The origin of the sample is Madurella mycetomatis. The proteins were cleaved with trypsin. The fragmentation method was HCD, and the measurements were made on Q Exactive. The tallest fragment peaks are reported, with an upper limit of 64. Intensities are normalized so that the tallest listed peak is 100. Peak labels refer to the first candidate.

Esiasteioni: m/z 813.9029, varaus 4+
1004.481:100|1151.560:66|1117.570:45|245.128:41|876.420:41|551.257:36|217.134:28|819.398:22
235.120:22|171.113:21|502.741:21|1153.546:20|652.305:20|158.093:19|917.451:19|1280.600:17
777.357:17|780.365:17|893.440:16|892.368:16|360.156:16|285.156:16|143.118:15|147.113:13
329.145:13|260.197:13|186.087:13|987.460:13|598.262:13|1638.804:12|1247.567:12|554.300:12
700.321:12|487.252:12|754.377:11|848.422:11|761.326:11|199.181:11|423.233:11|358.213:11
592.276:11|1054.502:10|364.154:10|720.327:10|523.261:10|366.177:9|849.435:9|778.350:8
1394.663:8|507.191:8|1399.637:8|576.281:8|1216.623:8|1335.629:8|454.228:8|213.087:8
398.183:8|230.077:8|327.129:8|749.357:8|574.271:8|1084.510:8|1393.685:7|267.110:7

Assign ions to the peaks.
y1 +K (147.113); y2 +L (260.197); y4 +YM (554.300); y6 +AE (754.377); y7 +Y (917.451); y8 +H (1054.502); y9 +P (1151.560); y9++ (576.281); y10 +E (1280.600); y11 +I (1393.685); y13++ +PF (819.398); b2 +NA (186.087); b3 +V (285.156); b5 +EH (551.257); b7 +PE (777.357); b8 +V (876.420); b9 +Q (1004.481); b9++ (502.741); b10 +I (1117.570); b11 +V (1216.623); b9-NH3 (987.460); b16-NH3++ (848.422); a2 (158.093); a5 (523.261); a7 (749.357); internal AV-CO (143.118); internal AV (171.113); internal DP (213.087); internal PF-CO (217.134); internal ND (230.077); internal HP (235.120); internal PF (245.128); internal EH (267.110); internal NDP (327.129); internal VND (329.145); internal PFI (358.213); internal DPF (360.156); internal VEH (366.177); internal PHY (398.183); internal PEVQ (454.228); internal PFIE (487.252); internal PHYAE (598.262); internal PHYAEY (761.326)

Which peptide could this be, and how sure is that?
NAVEHPEVQIVAVNDPFIEPHYAEYMLK
Reliability: 0.99
Not ruled out: none

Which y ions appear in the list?
y1, y2, y4, y6, y7, y8, y9, y10, y11 and y13.

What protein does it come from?
Glyceraldehyde-3-phosphate dehydrogenase (MMYC01_202119, G0Z838), residues 20 to 47.

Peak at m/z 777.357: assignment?
Assignment for m/z 777.357: b7, i.e. the first 7 residues (NAVEHPE), charge 1+.

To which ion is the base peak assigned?
The ion observed at m/z 1004.481 is b9. It represents the first 9 residues (NAVEHPEVQ), charge 1+.